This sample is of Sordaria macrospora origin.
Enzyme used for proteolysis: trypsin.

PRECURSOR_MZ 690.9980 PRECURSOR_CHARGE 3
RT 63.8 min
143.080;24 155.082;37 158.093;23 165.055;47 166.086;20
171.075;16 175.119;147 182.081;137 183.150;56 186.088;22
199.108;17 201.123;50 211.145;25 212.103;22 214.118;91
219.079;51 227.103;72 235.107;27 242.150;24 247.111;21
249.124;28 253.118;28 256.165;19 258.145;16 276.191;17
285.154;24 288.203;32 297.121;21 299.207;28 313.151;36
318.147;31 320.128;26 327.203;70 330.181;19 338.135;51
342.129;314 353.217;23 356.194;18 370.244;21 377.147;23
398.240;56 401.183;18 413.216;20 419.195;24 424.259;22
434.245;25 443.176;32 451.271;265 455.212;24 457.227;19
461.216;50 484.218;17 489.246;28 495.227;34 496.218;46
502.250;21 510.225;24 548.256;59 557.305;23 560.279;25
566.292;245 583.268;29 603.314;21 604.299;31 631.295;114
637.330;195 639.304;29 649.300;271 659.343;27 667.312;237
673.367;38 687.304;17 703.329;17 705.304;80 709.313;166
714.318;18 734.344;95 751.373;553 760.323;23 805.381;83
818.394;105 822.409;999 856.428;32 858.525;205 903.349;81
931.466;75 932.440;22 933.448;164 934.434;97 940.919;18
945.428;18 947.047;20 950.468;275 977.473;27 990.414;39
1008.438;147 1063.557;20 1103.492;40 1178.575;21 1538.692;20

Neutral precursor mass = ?
The neutral mass is 2069.972 Da, from (m/z − 1.00728) × 3.

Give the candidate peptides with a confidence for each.
FTVM[+15.9949]ATPEDLQANADYIR (prob. 0.99)

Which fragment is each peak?
175.12: y1
288.20: y2
451.27: y3
566.29: y4
637.33: y5
751.37: y6
822.41: y7
950.47: y8
1063.56: y9
1178.58: y10
249.12: b2
495.23: b4
667.31: b6
1008.44: b9
158.09: y1-NH3
734.34: y6-NH3
805.38: y7-NH3
933.45: y8-NH3
330.18: b3-H2O
548.26: b5-H2O
603.31: b6-CH4SO
649.30: b6-H2O
990.41: b9-H2O
186.09: AN internal
199.11: TP internal
201.12: TV internal
219.08: M[+15.9949]A internal
227.10: PE internal
242.15: LQ internal
247.11: VM[+15.9949] internal
318.15: VM[+15.9949]A internal
320.13: M[+15.9949]AT internal
342.13: PED internal
419.20: TVM[+15.9949]A internal
443.18: TPED internal
455.21: PEDL internal
583.27: PEDLQ internal

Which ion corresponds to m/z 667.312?
For m/z 667.312, the assignment is b6: the first 6 residues (FTVMAT), charge 1+.

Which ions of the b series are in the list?
b2, b4, b6 and b9.

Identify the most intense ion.
m/z 822.409 is identified as y7, representing the last 7 residues (ANADYIR), charge 1+.

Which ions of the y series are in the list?
y1, y2, y3, y4, y5, y6, y7, y8, y9 and y10.